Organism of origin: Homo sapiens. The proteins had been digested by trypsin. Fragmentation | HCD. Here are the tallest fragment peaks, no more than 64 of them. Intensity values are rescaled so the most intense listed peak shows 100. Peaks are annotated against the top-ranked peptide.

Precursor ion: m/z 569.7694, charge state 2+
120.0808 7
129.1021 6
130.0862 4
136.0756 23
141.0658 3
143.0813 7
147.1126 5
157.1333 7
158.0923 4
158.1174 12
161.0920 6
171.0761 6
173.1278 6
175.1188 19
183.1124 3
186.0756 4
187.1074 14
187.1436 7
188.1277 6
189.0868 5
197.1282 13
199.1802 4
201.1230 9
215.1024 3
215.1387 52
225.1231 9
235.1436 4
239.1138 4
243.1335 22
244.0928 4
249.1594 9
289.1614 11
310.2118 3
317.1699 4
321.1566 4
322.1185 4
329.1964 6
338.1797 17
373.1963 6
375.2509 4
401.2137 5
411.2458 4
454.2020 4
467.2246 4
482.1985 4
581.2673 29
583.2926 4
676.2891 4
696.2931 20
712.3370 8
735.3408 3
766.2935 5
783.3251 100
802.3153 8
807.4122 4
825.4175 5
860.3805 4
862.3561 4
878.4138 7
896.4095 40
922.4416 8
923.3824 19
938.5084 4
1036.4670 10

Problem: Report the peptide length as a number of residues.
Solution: It contains 9 residues.

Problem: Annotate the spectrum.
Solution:
y1 +R	175.1188
y2 +Y	338.1797
y3 +Q[+0.9840]	467.2246
y4 +N	581.2673
y5 +D	696.2931
y6 +S	783.3251
y7 +I	896.4095
b2 +EL	243.1335
y1-NH3	158.0923
y2-NH3	321.1566
y6-NH3	766.2935
b2-H2O	225.1231
a2	215.1387
internal-IS-CO	173.1278
internal-IS-H2O	183.1124
internal-IS	201.1230
internal-NQ[+0.9840]	244.0928
immonium Y	136.0756

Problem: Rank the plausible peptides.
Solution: ELISDNQ[+0.9840]YR
Estimated confidence: 95%

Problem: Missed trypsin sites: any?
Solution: Count: 0.

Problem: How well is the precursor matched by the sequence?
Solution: With a calculated m/z of 569.7724, the error comes to -5.2 ppm.

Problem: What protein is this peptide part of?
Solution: DNA replication licensing factor MCM3 (MCM3, P25205), residues 38 to 46.

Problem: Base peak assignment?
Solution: m/z 783.3251 corresponds to y6, i.e. the last 6 residues (SDNQYR), charge 1+.